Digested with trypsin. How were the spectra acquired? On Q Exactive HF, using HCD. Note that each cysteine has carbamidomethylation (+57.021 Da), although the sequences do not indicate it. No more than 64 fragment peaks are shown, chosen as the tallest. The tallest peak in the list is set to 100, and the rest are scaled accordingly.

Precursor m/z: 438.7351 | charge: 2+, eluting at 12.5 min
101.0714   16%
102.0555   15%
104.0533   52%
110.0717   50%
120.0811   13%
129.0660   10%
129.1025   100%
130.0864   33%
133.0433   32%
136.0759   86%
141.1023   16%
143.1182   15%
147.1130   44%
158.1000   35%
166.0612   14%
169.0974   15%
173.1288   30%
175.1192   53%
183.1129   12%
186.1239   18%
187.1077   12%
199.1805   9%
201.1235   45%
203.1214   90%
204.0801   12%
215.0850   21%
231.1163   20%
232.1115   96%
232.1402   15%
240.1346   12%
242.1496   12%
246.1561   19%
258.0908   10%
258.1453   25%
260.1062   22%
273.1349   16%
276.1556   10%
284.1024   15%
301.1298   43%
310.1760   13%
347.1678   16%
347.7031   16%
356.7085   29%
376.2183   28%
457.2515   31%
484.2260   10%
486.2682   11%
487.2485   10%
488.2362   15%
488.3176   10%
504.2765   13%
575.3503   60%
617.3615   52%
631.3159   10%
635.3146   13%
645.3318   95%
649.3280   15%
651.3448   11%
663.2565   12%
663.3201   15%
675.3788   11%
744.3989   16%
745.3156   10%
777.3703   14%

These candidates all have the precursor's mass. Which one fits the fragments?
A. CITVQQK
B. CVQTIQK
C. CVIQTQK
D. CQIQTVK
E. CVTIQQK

The answer is C, CVIQTQK.

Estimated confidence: very high, 98%
Identified fragments: 129.1025 = y1-H2O | 232.1115 = a2 | 617.3615 = y5 | 147.1130 = y1 | 130.0864 = y1-NH3 | 133.0433 = a1 | 376.2183 = y3 | 258.1453 = y2-NH3 | 260.1062 = b2 | 101.0714 = immonium Q | 504.2765 = y4 | 486.2682 = y4-H2O | 487.2485 = y4-NH3 | 484.2260 = b4-NH3